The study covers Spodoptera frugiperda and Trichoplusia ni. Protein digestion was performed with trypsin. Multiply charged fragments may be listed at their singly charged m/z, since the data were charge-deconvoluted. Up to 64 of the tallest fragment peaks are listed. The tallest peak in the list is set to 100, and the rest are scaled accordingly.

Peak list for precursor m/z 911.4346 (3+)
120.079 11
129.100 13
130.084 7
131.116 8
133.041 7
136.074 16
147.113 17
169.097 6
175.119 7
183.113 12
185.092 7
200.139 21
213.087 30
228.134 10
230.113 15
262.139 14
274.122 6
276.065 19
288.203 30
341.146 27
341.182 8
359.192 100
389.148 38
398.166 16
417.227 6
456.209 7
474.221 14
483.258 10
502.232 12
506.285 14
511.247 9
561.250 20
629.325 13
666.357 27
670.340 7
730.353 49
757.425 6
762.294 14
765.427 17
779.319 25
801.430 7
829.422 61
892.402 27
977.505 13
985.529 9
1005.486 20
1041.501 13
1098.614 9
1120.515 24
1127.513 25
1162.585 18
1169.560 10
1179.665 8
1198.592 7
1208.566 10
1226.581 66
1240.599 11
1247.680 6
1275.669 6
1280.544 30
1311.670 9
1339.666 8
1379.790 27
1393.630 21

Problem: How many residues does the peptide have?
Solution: It contains 23 residues.

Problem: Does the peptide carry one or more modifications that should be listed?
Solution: Yes. On the peptide: oxidation on M2, carbamidomethylation on C14 and dioxidation on W18.

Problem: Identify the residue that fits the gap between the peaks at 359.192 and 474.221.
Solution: Subtraction gives 115.029, which matches the residue mass of aspartate (D) (115.027).

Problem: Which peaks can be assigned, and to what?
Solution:
y1 147.113
y2 262.139
y3 359.192
y4 474.221
y5 561.250
y6 779.319
y7 892.402
y8 1005.486
y9 1120.515
y10 1280.544
y11 1393.630
b3 417.227
b6 730.353
b7 829.422
b9 1041.501
b10 1169.560
b11 1226.581
b12 1339.666
b12^2 670.340
y1-H2O 129.100
y1-NH3 130.084
y3-H2O 341.182
y4-H2O 456.209
y6-NH3 762.294
b6-CH4SO 666.357
b7-CH4SO 765.427
b9-CH4SO 977.505
b11-CH4SO 1162.585
b11-H2O 1208.566
b12-CH4SO 1275.669
a7 801.430
a11 1198.592
a12 1311.670
int PD-CO 185.092
int PD 213.087
int LC(+57.02) 274.122
int C(+57.02)D 276.065
int PDQ 341.146
int LC(+57.02)D 389.148
int PDQG 398.166
int LLC(+57.02)D 502.232
int PDQGL 511.247
imm C(cam) 133.041

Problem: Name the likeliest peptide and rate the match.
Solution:
1. IM(+15.99)RPTDVPDQGLLC(+57.02)DLLW(+31.99)SDPDK, 90%